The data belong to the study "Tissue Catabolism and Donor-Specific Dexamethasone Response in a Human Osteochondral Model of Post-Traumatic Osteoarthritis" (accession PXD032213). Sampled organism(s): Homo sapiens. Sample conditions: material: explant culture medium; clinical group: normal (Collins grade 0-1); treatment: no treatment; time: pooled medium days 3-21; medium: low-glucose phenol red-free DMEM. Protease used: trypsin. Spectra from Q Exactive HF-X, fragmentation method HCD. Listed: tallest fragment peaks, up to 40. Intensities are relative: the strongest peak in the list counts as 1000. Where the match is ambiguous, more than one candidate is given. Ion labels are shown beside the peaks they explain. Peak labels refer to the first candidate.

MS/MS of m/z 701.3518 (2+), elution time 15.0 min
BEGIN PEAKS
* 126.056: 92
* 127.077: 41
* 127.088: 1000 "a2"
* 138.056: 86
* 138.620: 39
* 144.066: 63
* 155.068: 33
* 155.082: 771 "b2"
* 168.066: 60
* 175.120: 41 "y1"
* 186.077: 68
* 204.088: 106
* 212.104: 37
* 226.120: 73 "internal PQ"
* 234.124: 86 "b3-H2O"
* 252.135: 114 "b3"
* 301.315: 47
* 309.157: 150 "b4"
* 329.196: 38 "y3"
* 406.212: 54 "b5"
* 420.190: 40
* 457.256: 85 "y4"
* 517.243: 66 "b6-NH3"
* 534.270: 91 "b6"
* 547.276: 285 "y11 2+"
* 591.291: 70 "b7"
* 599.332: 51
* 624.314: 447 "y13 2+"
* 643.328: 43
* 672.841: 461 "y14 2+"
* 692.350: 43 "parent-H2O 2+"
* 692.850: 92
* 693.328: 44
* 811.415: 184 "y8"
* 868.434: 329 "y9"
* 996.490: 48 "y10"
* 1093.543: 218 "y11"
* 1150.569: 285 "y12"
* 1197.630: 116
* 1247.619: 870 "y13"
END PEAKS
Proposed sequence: GPPGPQGPAGEQGPR
P(correct): 99%
PTMs: none | Elemental formula: C59H92N20O20 | Error: +6.7 ppm | Matched intensity: 85% | Cleavages seen: 10 of 14 | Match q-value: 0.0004 | Source protein: Collagen alpha-1(II) chain (COL2A1, P02458) | Organism: Homo sapiens